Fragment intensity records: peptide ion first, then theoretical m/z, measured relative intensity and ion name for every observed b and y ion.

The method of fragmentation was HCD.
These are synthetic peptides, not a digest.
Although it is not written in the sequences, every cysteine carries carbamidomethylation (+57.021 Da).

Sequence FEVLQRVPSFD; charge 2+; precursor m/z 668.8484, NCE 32
134.045	3	y1
277.118	100	b2
281.113	22	y2
368.145	4	y3
376.187	22	b3
387.219	2	b6 2+
436.753	1	b7 2+
465.198	38	y4
481.259	2	y8 2+
485.279	1	b8 2+
489.271	2	b4
528.795	1	b9 2+
564.266	4	y5
720.367	21	y6
773.430	27	b6
848.426	39	y7
872.499	29	b7
961.510	62	y8
1056.584	12	b9
1060.579	51	y9
1189.621	6	y10

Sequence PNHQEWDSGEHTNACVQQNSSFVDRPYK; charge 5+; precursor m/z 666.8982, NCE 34
147.113	60	y1
212.103	37	b2
239.114	23	b4 2+
310.176	45	y2
349.162	47	b3
407.229	17	y3
454.188	39	b7 2+
477.220	23	b4
506.267	23	y8 2+
511.543	27	b13 3+
535.222	18	b14 3+
563.330	46	y4
606.263	49	b5
606.804	34	y10 2+
670.833	20	y11 2+
678.357	71	y5
766.811	33	b13 2+
777.425	58	y6
802.330	100	b14 2+
882.345	48	b15 2+
924.494	53	y7
1011.526	42	y8
1098.558	34	y9

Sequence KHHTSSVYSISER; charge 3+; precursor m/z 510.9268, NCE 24
175.119	5	y1
252.638	4	b4 2+
252.642	4	y4 2+
266.161	4	b2
296.154	10	b5 2+
296.158	10	y5 2+
304.162	4	y2
339.670	8	b6 2+
377.690	27	y6 2+
389.204	57	b7 2+
391.194	45	y3
403.220	4	b3
427.224	2	y7 2+
470.735	50	b8 2+
470.740	50	y8 2+
504.278	39	y4
514.251	24	b9 2+
514.256	24	y9 2+
570.793	7	b10 2+
591.300	100	b5
591.310	100	y5
614.309	3	b11 2+
633.310	9	y11 2+
678.332	5	b6
678.831	2	b12 2+
701.839	9	y12 2+
754.373	77	y6
777.400	27	b7
853.441	5	y7
940.464	12	b8
940.473	12	y8
1027.496	5	b9
1027.505	5	y9
1128.553	1	y10

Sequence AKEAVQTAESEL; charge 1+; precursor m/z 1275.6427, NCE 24
329.182	2	b3
400.219	4	b4
499.287	9	b5
627.346	30	b6
728.394	27	b7
777.362	26	y7
799.431	49	b8
876.431	6	y8
928.473	79	b9
947.468	4	y9
1015.505	42	b10
1076.511	4	y10
1144.548	100	b11

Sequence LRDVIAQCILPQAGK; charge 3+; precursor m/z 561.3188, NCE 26
147.113	3	y1
204.134	7	y2
250.645	7	y5 2+
275.171	8	y3
307.187	7	y6 2+
334.708	8	b6 2+
398.737	13	b7 2+
403.230	3	y4
443.744	7	y8 2+
478.753	22	b8 2+
484.288	10	b4
500.283	100	y5
507.774	4	y9 2+
535.295	5	b9 2+
543.292	3	y10 2+
597.372	35	b5
613.367	70	y6
668.409	34	b6
726.451	40	y7
796.468	28	b7
886.482	37	y8
956.498	17	b8
1069.582	11	b9
1182.666	3	b10

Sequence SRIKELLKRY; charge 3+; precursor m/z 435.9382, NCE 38
182.081	7	y1
243.163	1	b4 2+
244.140	44	b2
290.184	8	y4 2+
307.685	28	b5 2+
338.182	19	y2
346.726	7	y5 2+
357.224	18	b3
364.227	12	b6 2+
411.248	1	y6 2+
466.277	87	y3
475.295	3	y7 2+
484.816	2	b8 2+
485.319	51	b4
531.837	1	y8 2+
579.361	100	y4
614.362	45	b5
692.445	37	y5
727.446	12	b6
821.488	16	y6
840.530	2	b7
949.583	1	y7
968.625	1	b8

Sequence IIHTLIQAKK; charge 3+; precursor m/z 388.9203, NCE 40
147.113	100	y1
227.175	14	b2
275.208	66	y2
346.245	48	y3
364.234	71	b3
465.282	98	b4
469.793	10	y8 2+
474.303	44	y4
578.366	18	b5
587.388	22	y5
700.472	11	y6
801.519	29	y7

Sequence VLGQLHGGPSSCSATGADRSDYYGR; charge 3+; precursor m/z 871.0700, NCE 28
213.160	17	b2
398.240	16	b4
458.717	30	y7 2+
558.267	23	y4
648.383	21	b6
789.834	15	y14 2+
925.392	20	y17 2+
953.903	25	y18 2+
982.414	100	y19 2+
1027.471	15	b21 2+
1050.943	81	y20 2+
1107.485	29	y21 2+
1200.025	11	y23 2+

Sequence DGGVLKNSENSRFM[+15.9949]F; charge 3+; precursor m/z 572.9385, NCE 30
166.086	54	y1
173.056	43	b2
230.077	100	b3
313.122	9	y2
329.146	50	b4
386.203	4	b8 2+
442.230	13	b5
460.190	6	y3
570.325	5	b6
616.291	10	y4
629.313	22	b12 2+
638.293	45	y10 2+
684.367	14	b7
694.835	92	y11 2+
702.847	12	b13 2+
703.323	37	y5
744.369	19	y12 2+
771.400	18	b8
772.880	29	y13 2+
776.365	26	b14 2+
801.391	4	y14 2+
817.366	77	y6
900.442	8	b9
946.409	7	y7
1033.441	10	y8
1147.484	26	y9

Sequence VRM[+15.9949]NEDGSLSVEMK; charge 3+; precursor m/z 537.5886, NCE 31
147.113	26	y1
256.177	3	b2
259.131	3	b4 2+
278.153	30	y2
323.652	10	b5 2+
353.694	3	y6 2+
381.166	10	b6 2+
403.212	2	b3
407.196	14	y3
453.193	3	b8 2+
506.264	21	y4
517.255	17	b4
593.296	100	y5
646.298	11	b5
706.380	33	y6
756.345	4	y13 2+
761.325	10	b6
793.412	13	y7
818.346	11	b7
850.434	18	y8
905.378	17	b8
965.461	13	y9

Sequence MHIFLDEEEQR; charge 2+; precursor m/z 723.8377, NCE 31
175.119	5	y1
269.107	100	b2
303.178	9	y2
382.191	43	b3
432.220	4	y3
529.259	5	b4
561.263	5	y4
642.343	2	b5
658.318	13	y10 2+
690.305	16	y5
757.370	2	b6
805.332	16	y6
886.413	1	b7
918.416	20	y7
1015.455	1	b8
1065.485	67	y8
1144.498	1	b9
1178.569	58	y9
1315.628	2	y10

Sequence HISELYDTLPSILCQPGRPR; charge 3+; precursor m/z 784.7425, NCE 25
175.119	2	y1
251.150	59	b2
272.172	5	y2
338.182	3	b3
467.225	5	b4
580.309	7	b5
640.848	6	y11 2+
743.372	3	b6
747.914	12	y13 2+
805.428	9	y14 2+
858.399	4	b7
870.436	4	y7
886.959	15	y15 2+
943.501	8	y16 2+
1008.023	7	y17 2+
1051.539	100	y18 2+
1108.081	12	y19 2+